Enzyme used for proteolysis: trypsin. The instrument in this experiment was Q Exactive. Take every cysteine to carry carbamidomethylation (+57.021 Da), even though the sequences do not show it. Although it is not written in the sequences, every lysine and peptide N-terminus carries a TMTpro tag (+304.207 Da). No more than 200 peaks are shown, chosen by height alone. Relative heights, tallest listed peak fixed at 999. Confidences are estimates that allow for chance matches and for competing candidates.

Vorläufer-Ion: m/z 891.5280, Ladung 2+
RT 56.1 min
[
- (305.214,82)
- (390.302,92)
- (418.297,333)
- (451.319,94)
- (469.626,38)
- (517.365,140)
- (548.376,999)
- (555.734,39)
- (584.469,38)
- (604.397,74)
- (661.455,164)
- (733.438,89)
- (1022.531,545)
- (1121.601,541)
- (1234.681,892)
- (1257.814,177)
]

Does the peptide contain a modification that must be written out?
None to report.

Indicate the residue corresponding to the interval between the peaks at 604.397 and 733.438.
They sit 129.041 apart, and that matches glutamate (E) (residue mass 129.043).

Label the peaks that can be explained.
y1 at 451.319, y2 at 548.376, y3 at 661.455, b1 at 418.297, b2 at 517.365, b3 at 604.397, b4 at 733.438, b7 at 1022.531, b8 at 1121.601, b9 at 1234.681, a1 at 390.302, intact tag at 305.214

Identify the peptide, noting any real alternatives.
LVSESSDVLPK - firm

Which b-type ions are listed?
b1, b2, b3, b4, b7, b8 and b9.